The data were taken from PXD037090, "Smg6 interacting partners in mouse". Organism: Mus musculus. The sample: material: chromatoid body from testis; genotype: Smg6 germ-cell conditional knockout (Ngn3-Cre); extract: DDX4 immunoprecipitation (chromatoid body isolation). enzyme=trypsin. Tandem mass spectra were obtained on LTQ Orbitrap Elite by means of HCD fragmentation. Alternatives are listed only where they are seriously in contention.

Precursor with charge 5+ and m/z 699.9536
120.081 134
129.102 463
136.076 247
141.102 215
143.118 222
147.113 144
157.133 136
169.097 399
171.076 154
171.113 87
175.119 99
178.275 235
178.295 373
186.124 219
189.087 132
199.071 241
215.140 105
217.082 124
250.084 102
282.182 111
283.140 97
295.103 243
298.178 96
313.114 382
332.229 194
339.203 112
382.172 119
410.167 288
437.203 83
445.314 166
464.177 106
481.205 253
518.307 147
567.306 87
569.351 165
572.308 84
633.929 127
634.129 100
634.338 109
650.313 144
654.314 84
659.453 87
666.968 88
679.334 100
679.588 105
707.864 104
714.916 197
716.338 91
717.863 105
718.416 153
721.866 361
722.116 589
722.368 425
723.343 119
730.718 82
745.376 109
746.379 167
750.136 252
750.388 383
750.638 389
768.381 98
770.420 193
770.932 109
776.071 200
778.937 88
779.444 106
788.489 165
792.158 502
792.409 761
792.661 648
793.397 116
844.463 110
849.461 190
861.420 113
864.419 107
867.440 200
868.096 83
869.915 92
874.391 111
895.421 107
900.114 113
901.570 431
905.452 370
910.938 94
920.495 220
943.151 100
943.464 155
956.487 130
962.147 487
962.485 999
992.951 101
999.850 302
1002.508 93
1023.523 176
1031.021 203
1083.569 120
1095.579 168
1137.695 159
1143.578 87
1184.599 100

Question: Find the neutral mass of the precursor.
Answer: 3494.732 Da, the result of (m/z minus 1.00728) times 5.

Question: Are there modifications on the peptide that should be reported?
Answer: Modified: yes (carbamidomethylation on C10).

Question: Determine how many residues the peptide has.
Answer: 31 residues long.

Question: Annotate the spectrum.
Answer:
ion	m/z
y1	147.11
y3	332.23
y4	445.31
y6	659.45
y7	788.49
y8	901.57
y10	1137.70
y10²⁺	569.35
y12²⁺	714.92
y13²⁺	778.94
y14²⁺	844.46
y17²⁺	1002.51
y18²⁺	1031.02
y20³⁺	776.07
y23³⁺	905.45
y24³⁺	943.15
y25³⁺	962.15
y26³⁺	999.85
y27³⁺	1023.52
y28⁵⁺	633.93
b2	217.08
b12²⁺	654.31
y1-H2O	129.10
y13-NH3²⁺	770.42
b2-H2O	199.07
b3-H2O	313.11
b4-H2O	410.17
b5-H2O	481.21
a2	189.09
internal-PAL	282.18
internal-NPA	283.14
internal-PALG	339.20
Y immonium	136.08
y28⁵⁺ isotope	634.13
y13²⁺ isotope	779.44
y25³⁺ isotope	962.49

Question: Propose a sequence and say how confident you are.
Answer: ESNPALGIDC(+57.02)LHKGSNDMQYQHVIETLIGKK
Reliability: confident, 99%